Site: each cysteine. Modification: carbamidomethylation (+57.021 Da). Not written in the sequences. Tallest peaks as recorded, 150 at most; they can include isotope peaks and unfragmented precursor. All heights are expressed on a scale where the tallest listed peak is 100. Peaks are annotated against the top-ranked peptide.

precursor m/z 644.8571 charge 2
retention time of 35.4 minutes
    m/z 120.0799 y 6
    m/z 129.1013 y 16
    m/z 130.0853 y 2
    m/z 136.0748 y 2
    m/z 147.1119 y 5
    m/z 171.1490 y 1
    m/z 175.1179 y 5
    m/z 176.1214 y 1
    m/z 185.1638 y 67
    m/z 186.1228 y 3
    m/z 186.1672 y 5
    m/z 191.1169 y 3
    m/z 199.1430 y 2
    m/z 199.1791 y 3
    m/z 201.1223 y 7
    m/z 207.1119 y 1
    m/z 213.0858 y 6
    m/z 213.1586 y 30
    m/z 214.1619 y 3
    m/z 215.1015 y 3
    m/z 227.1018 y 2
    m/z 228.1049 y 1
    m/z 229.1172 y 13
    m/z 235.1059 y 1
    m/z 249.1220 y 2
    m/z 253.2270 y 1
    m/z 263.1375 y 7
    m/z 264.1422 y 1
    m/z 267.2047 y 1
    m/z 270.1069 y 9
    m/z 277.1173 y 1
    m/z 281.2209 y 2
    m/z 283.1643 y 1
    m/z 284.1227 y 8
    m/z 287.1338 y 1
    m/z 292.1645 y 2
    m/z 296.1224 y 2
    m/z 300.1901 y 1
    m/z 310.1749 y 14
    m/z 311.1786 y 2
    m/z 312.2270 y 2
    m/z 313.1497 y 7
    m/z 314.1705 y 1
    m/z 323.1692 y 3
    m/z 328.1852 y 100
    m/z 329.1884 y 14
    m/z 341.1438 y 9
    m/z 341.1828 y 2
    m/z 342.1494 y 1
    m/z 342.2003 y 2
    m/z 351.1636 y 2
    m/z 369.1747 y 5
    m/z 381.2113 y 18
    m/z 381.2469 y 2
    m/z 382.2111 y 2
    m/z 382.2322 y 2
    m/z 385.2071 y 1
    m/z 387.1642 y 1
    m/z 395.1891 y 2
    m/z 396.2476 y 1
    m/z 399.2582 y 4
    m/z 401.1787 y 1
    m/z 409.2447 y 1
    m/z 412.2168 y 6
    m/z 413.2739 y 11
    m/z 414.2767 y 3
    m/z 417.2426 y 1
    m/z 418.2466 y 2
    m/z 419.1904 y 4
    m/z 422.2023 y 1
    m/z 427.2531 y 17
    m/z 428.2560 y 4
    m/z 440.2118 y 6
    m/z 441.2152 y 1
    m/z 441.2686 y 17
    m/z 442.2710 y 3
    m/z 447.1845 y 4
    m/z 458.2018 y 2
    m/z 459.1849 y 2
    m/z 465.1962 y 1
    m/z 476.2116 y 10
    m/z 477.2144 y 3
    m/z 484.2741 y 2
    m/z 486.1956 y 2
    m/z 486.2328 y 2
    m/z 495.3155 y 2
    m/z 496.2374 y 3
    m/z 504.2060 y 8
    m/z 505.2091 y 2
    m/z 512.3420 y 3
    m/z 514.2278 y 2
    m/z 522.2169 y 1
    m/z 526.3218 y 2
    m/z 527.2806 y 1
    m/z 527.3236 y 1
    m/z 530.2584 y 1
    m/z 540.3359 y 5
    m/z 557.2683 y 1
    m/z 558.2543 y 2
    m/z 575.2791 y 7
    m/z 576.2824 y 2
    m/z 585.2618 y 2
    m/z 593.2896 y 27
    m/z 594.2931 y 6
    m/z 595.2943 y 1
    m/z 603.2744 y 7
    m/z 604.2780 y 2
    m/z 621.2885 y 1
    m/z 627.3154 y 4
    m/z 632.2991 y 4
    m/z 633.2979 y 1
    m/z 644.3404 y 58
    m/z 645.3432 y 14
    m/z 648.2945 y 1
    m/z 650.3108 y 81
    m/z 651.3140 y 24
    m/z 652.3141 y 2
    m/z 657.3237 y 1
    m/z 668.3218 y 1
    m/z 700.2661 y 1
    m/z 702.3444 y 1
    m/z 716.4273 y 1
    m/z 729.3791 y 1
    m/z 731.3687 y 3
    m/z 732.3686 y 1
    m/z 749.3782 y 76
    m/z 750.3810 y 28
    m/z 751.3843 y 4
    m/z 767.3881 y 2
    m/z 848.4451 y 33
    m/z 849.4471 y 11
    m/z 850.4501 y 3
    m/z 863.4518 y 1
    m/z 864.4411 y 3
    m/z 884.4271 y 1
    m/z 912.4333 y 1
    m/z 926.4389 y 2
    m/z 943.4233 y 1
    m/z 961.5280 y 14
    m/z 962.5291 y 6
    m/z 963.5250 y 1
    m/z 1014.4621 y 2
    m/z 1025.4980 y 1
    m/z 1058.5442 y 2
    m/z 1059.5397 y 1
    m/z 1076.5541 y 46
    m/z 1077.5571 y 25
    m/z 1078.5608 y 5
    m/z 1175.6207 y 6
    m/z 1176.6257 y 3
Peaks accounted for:
129.1013,y1-H2O
130.0853,y1-NH3
136.0748,Imm-Y
147.1119,y1
171.1490,VV-CO internal
185.1638,a2
186.1672,a2 isotope
199.1430,VV internal
201.1223,DL-CO internal
207.1119,AY-CO internal
213.0858,PD internal
213.1586,b2
214.1619,b2 isotope
215.1015,VD internal
229.1172,DL internal
235.1059,AY internal
270.1069,GPD internal
284.1227,PDA internal
292.1645,y2-H2O
300.1901,a3
310.1749,y2
311.1786,y2 isotope
312.2270,LVV internal
328.1852,b3
329.1884,b3 isotope
341.1438,GPDA internal
342.1494,GPDA internal isotope
369.1747,VGPD internal
381.2113,y3
382.2111,y3 isotope
413.2739,a4
414.2767,a4 isotope
427.2531,VDLV internal
428.2560,VDLV internal isotope
441.2686,b4
442.2710,b4 isotope
447.1845,PDAY internal
496.2374,y4
512.3420,a5
540.3359,b5
575.2791,y5-H2O
576.2824,y5-H2O isotope
593.2896,y5
594.2931,y5 isotope
595.2943,y5 2nd isotope
632.2991,y6-H2O
633.2979,y6-H2O isotope
650.3108,y6
651.3140,y6 isotope
652.3141,y6 2nd isotope
731.3687,y7-H2O
732.3686,y7-H2O isotope
749.3782,y7
750.3810,y7 isotope
751.3843,y7 2nd isotope
848.4451,y8
849.4471,y8 isotope
850.4501,y8 2nd isotope
961.5280,y9
962.5291,y9 isotope
963.5250,y9 2nd isotope
1058.5442,y10-H2O
1059.5397,y10-H2O isotope
1076.5541,y10
1077.5571,y10 isotope
1078.5608,y10 2nd isotope
1175.6207,y11
1176.6257,y11 isotope
Sequence: IVDLVVGPDAYK
Reliability: near certain, 99%
Modifications: none | Error: -6.1 ppm | Backbone bonds with an ion: 11 of 11 | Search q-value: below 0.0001 | Taxon: Flavobacterium johnsoniae | Observed mass: 1287.700 Da

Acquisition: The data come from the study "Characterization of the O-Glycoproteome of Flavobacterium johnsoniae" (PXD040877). Sample source (organism): Flavobacterium johnsoniae UW101. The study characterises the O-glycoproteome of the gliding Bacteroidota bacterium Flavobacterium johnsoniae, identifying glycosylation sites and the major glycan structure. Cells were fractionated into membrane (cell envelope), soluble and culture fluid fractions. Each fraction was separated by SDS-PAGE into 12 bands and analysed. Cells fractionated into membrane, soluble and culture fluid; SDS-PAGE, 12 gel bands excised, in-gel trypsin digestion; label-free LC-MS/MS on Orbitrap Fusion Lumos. Conditions of this sample: strain: UW101; material: soluble fraction; extract: SDS-PAGE gel bands, trypsin digest. Digestion was done with trypsin. Instrument for these spectra: Orbitrap Fusion Lumos.